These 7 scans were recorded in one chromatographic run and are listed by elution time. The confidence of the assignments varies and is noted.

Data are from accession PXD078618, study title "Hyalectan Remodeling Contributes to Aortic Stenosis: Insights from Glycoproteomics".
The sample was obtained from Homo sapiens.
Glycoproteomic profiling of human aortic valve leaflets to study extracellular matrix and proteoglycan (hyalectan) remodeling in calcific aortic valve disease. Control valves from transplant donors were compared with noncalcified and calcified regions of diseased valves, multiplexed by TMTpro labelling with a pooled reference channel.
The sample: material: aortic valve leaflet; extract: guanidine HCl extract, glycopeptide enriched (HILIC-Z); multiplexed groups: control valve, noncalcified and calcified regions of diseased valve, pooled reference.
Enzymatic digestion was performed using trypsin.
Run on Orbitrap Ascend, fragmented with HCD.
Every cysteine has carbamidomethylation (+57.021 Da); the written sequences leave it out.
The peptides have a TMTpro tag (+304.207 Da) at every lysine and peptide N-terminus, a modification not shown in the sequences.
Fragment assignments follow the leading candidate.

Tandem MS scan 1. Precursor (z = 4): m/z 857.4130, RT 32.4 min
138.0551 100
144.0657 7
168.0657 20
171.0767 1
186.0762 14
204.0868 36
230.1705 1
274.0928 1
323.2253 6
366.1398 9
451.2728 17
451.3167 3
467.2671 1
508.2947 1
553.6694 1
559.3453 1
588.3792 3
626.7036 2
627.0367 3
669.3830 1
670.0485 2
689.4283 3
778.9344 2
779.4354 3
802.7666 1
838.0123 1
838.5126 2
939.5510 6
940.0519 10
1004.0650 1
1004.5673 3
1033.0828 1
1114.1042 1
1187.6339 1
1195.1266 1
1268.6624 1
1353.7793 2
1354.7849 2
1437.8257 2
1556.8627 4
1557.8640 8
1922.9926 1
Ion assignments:
y1 +K: 451.3167
y2 +H: 588.3792
y3 +T: 689.4283
oxonium HexNAc fragment: 138.0551
oxonium HexNAc fragment: 144.0657
oxonium HexNAc-2H2O: 168.0657
oxonium HexNAc-H2O: 186.0762
oxonium HexNAc: 204.0868
oxonium NeuAc-H2O: 274.0928
oxonium HexHexNAc: 366.1398
Y1+++: 626.7036
Y0++: 838.0123
Y1++: 939.5510
Y1+++ M+1: 627.0367
Y0++ M+1: 838.5126
Y1++ M+1: 940.0519
Hits:
1. QVIQNVTHK with an N-glycan of about 1752 Da, composition not settled, 90%

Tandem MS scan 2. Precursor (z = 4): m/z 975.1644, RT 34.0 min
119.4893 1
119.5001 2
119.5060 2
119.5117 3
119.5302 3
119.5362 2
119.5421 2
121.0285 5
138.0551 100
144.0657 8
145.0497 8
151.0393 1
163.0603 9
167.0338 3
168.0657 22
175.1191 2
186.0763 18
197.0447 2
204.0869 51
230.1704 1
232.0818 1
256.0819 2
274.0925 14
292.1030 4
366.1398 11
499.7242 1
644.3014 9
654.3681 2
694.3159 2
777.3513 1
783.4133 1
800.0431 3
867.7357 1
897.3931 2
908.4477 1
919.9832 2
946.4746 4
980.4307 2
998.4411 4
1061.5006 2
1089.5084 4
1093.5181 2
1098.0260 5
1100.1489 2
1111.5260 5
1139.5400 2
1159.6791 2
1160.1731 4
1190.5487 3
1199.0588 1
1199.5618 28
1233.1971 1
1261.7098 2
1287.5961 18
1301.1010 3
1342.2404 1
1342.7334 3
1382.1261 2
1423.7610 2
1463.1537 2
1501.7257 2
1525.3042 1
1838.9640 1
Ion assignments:
y1 +R: 175.1191
y5: 654.3681
y6 +E: 783.4133
y7 +Y: 946.4746
y8 +D: 1061.5006
y9 +E: 1190.5487
y10 +P: 1287.5961
y10++: 644.3014
y12 +TI: 1501.7257
b3 +CND: 694.3159
b5 +TI: 908.4477
b4-H2O: 777.3513
oxonium HexNAc fragment: 138.0551
oxonium HexNAc fragment: 144.0657
oxonium HexNAc-2H2O: 168.0657
oxonium HexNAc-H2O: 186.0763
oxonium HexNAc: 204.0869
oxonium HexHexNAc: 366.1398
Y1+++: 800.0431
Y2+++: 867.7357
Y0++: 1098.0260
Y1++: 1199.5618
Y2++: 1301.1010
Y3++: 1382.1261
Y4++: 1463.1537
Hits:
1. CNDTIPEDYETHQLR plus an N-glycan near 1703 Da; its composition is open, 90%

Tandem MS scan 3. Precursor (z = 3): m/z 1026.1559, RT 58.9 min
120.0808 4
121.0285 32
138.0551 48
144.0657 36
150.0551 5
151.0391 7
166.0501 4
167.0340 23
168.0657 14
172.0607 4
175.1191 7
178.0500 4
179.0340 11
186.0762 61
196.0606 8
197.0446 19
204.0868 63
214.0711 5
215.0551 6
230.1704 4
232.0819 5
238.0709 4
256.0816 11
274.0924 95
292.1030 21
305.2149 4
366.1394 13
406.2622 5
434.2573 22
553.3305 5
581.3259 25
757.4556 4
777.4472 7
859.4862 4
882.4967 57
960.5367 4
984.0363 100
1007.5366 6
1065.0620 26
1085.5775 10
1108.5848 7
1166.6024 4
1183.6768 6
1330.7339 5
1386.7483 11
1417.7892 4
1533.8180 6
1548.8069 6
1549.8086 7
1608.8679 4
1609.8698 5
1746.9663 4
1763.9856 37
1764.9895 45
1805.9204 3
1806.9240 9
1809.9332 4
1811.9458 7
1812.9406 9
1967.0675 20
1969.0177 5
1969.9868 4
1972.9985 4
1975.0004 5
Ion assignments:
y1 +R: 175.1191
y7: 757.4556
y11: 1183.6768
y12 +F: 1330.7339
b1 +E: 434.2573
b2 +F: 581.3259
b4 +PV: 777.4472
b6 +TE: 1007.5366
b7 +T: 1108.5848
b10 +PLV: 1417.7892
a1: 406.2622
a2: 553.3305
oxonium HexNAc fragment: 138.0551
oxonium HexNAc fragment: 144.0657
oxonium HexNAc-2H2O: 168.0657
oxonium HexNAc-H2O: 186.0762
oxonium HexNAc: 204.0868
oxonium NeuAc-H2O: 274.0924
oxonium NeuAc: 292.1030
oxonium HexHexNAc: 366.1394
Y0++: 882.4967
Y1++: 984.0363
Y0: 1763.9856
Y1: 1967.0675
immonium F: 120.0808
cleaved tag: 305.2149
Y0 M+1: 1764.9895
Hits:
1. EFPVTETPLVTAR, carrying O-linked sugar of composition HexNAc2Hex2NeuAc2 (+1312.455 Da) at an undetermined site, 90%

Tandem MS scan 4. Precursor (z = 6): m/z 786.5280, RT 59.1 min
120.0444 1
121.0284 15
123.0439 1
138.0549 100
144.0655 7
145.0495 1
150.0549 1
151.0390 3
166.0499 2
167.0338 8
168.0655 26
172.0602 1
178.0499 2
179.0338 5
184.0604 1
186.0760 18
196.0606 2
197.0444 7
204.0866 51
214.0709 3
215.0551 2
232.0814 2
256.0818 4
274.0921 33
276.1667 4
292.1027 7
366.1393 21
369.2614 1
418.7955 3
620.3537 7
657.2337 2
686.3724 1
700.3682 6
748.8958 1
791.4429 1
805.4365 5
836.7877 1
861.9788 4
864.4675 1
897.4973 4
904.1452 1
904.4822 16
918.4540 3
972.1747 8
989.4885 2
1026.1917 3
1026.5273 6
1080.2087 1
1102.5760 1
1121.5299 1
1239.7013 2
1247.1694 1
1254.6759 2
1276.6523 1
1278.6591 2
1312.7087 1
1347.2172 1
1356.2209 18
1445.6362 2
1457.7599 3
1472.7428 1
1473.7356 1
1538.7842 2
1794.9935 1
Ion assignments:
y2 +TR: 276.1667
b1++ +K: 369.2614
b2++ +V: 418.7955
b5 +CQD: 1239.7013
b5++: 620.3537
b6++ +C: 700.3682
b7++ +P: 748.8958
b8++ +L: 805.4365
b9++ +L: 861.9788
b10++ +A: 897.4973
oxonium HexNAc fragment: 138.0549
oxonium HexNAc fragment: 144.0655
oxonium HexNAc-2H2O: 168.0655
oxonium HexNAc-H2O: 186.0760
oxonium HexNAc: 204.0866
oxonium NeuAc-H2O: 274.0921
oxonium NeuAc: 292.1027
oxonium HexHexNAc: 366.1393
oxonium HexHexNAcNeuAc: 657.2337
Y0+++: 836.7877
Y1+++: 904.4822
Y2+++: 972.1747
Y3+++: 1026.1917
Y4+++: 1080.2087
Y0++: 1254.6759
Y1++: 1356.2209
Y2++: 1457.7599
Y3++: 1538.7842
Y3+++ M+1: 1026.5273
Hits:
1. KVCQDCPLLAPLN[Glycan:HexNAc4Hex5NeuAc2]DTR selected as M+1, 90%
Calculated mass: 4712.1210 Da
Backbone bonds with an ion: 9 of 15
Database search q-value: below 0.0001
Protein match: Alpha-2-HS-glycoprotein (AHSG, P02765)
Order taken from the database: C3-D5, P11-D14, T15-R16

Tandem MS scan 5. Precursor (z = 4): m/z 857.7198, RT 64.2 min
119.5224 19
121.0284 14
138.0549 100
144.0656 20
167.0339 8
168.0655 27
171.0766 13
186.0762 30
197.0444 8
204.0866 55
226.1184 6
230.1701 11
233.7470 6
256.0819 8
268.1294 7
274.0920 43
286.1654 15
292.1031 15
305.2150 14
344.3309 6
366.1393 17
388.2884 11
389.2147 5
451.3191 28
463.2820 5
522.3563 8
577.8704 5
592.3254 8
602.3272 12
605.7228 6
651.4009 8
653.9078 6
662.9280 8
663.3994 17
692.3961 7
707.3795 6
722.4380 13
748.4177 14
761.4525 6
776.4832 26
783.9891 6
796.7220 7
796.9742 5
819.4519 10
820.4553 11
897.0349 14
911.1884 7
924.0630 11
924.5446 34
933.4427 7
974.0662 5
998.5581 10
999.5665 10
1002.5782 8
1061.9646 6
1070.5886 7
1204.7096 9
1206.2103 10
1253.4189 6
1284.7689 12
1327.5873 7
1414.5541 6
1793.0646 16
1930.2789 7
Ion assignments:
y1 +K: 451.3191
y2 +A: 522.3563
y3 +E: 651.4009
y4 +A: 722.4380
y5++ +K: 577.8704
y7++ +GI: 662.9280
y9++ +IE: 783.9891
y11 +PE: 1793.0646
y11++: 897.0349
b2 +SA: 463.2820
b4 +TV: 663.3994
b5 +I: 776.4832
b7 +PE: 1002.5782
b12++: 924.0630
oxonium HexNAc fragment: 138.0549
oxonium HexNAc fragment: 144.0656
oxonium HexNAc-2H2O: 168.0655
oxonium HexNAc-H2O: 186.0762
oxonium HexNAc: 204.0866
oxonium NeuAc-H2O: 274.0920
oxonium NeuAc: 292.1031
oxonium HexHexNAc: 366.1393
Y1+++: 924.5446
Y0++: 1284.7689
cleaved tag: 305.2150
Hits:
1. SATVIPEIEGIKAEAK + O-linked sugar of composition HexNAc2Hex1NeuAc1 (+859.307 Da) (site open), 90%

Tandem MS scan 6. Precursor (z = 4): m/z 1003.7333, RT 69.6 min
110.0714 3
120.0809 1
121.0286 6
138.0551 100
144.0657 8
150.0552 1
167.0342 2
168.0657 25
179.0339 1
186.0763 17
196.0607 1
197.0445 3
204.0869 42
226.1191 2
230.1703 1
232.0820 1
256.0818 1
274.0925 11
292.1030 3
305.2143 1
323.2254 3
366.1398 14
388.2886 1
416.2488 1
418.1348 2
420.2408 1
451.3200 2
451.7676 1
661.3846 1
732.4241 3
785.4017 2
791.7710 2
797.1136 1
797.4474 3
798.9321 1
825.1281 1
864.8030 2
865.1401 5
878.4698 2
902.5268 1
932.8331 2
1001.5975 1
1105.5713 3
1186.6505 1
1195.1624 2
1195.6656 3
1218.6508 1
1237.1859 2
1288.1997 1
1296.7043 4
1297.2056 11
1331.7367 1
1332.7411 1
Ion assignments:
y1 +K: 451.3200
b1 +D: 420.2408
b3 +LQ: 661.3846
b7: 1105.5713
b8 +I: 1218.6508
b9 +L: 1331.7367
b11++ +HQ: 798.9321
oxonium HexNAc fragment: 138.0551
oxonium HexNAc fragment: 144.0657
oxonium HexNAc-2H2O: 168.0657
oxonium HexNAc-H2O: 186.0763
oxonium HexNAc: 204.0869
oxonium HexHexNAc: 366.1398
Y0+++: 797.1136
Y1+++: 864.8030
Y0++: 1195.1624
Y1++: 1296.7043
immonium H: 110.0714
cleaved tag: 305.2143
Y0+++ M+1: 797.4474
Y1+++ M+1: 865.1401
Y0++ M+1: 1195.6656
Y1++ M+1: 1297.2056
b9 M+1: 1332.7411
Hits:
1. DLQSLEDILHQVENK carrying about 1623 Da of N-glycan of unsettled composition, 90%

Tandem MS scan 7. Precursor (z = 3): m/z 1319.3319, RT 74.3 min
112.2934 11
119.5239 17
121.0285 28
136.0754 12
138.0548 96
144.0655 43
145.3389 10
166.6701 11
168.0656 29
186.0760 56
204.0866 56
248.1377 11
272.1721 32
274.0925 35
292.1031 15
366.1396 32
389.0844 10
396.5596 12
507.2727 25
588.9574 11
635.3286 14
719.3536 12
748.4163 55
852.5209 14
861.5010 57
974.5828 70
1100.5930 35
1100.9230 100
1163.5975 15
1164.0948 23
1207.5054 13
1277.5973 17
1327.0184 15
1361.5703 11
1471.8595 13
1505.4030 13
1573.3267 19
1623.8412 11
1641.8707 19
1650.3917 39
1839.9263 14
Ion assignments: nothing assigned
Hits: unassigned